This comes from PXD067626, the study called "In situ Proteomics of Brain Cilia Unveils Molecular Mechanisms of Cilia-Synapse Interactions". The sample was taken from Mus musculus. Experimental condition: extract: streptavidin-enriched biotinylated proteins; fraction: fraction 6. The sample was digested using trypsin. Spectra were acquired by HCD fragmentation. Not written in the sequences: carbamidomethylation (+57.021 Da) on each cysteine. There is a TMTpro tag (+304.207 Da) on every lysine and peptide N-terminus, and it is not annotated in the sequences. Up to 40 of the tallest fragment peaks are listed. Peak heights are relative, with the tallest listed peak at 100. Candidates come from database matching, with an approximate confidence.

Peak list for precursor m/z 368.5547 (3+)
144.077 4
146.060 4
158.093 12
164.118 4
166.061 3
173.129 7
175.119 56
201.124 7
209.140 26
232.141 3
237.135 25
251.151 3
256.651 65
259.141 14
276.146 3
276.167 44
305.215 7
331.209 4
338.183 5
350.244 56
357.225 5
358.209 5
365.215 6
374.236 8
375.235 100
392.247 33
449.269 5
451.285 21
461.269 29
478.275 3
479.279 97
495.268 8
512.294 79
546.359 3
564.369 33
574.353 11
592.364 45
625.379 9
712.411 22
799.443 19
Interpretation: SSIHVTR
Estimated confidence: 0.99
Not ruled out: none
Error: +0.3 ppm
Explained intensity: 87%
Backbone bonds with an ion: 6 of 6
Source protein: Sideroflexin-3 (Sfxn3, Q91V61)
Protein positions: 290-296
Peak identities: 158.093 = y_1-NH3; 173.129 = SI-CO internal; 175.119 = y_1; 201.124 = SI internal; 209.140 = HV-CO internal; 237.135 = HV internal; 251.151 = IH internal; 256.651 = y_4++; 259.141 = y_2-NH3; 276.167 = y_2; 305.215 = whole tag; 338.183 = SIH internal; 357.225 = y_3-H2O; 358.209 = y_3-NH3; 365.215 = b_4++; 375.235 = y_3; 392.247 = b_1; 451.285 = a_2; 461.269 = b_2-H2O; 479.279 = b_2; 495.268 = y_4-NH3; 512.294 = y_4; 564.369 = a_3; 574.353 = b_3-H2O; 592.364 = b_3; 625.379 = y_5; 712.411 = y_6